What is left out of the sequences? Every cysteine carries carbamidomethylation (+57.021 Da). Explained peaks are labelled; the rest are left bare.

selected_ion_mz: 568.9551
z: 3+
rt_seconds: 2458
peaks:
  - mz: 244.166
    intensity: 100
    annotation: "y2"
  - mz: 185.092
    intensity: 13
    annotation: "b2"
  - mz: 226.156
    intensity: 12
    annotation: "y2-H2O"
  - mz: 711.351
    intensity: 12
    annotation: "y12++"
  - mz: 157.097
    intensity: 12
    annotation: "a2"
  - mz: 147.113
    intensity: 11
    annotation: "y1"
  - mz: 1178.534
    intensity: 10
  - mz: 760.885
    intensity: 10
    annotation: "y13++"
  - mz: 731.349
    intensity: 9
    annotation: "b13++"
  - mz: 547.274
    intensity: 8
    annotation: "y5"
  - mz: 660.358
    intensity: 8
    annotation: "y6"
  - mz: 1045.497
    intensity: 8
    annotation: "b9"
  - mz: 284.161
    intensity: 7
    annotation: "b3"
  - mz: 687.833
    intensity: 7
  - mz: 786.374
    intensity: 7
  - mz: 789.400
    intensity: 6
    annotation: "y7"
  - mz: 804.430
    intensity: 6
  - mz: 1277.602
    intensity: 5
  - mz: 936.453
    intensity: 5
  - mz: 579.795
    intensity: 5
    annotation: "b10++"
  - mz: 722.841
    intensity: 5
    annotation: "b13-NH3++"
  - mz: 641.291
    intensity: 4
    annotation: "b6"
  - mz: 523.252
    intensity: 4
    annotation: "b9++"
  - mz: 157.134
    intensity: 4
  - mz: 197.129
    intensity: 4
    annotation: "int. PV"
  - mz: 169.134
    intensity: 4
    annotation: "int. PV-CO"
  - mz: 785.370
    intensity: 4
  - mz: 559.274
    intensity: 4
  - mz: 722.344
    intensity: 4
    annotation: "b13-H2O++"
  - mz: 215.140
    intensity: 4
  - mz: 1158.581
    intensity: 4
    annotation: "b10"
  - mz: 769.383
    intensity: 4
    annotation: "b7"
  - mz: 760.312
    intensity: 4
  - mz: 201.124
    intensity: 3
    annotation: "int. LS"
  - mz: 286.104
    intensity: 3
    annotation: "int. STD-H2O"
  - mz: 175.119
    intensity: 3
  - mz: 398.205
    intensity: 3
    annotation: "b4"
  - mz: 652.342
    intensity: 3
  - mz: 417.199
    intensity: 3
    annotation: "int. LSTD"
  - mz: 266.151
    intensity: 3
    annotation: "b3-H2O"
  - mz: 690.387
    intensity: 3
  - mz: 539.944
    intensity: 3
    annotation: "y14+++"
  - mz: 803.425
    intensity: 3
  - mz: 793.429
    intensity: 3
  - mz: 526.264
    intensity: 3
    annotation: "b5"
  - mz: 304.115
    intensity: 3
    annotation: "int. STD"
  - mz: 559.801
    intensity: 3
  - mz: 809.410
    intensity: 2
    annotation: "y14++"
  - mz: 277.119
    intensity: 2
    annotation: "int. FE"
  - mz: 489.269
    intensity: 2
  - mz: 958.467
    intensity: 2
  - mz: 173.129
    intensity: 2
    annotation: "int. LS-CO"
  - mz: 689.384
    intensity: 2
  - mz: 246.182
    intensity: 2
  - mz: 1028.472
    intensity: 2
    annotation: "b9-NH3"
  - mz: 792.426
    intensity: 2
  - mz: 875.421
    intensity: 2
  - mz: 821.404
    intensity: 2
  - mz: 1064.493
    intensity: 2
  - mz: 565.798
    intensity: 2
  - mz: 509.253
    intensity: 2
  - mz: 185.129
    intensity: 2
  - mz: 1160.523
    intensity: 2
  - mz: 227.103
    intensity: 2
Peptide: SPVNQDKFELSTDPK (firm)
Molecular formula: C74H117N19O27; Calculated monoisotopic mass: 1703.8366 Da; Precursor mass error: +4.0 ppm; Matched intensity: 73%; Bonds covered: 12 of 14; Precursor neutral mass: 1703.843 Da
Likely interfering peptide: SKVEDPEINSIQDVK, 3+, precursor 567.63. Ions: y2 at 246.182 | y4 at 489.269 | b5 at 559.274 | y6 at 689.384 | b7 at 785.370 | y7 at 803.425

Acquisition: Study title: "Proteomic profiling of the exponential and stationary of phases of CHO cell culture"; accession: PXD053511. Biological source: Cricetulus griseus. Sample details: strain: CHO-K1GS (non-antibody producing); material: cell pellet; medium: CD FortiCHO with 4 mM L-glutamine; treatment: cycloheximide before harvest; dose: 100 µg/ml for 5 min; time: 96 h (exponential phase). Protein digestion was performed with trypsin. The fragmentation method was HCD, and the measurements were made on Orbitrap Eclipse.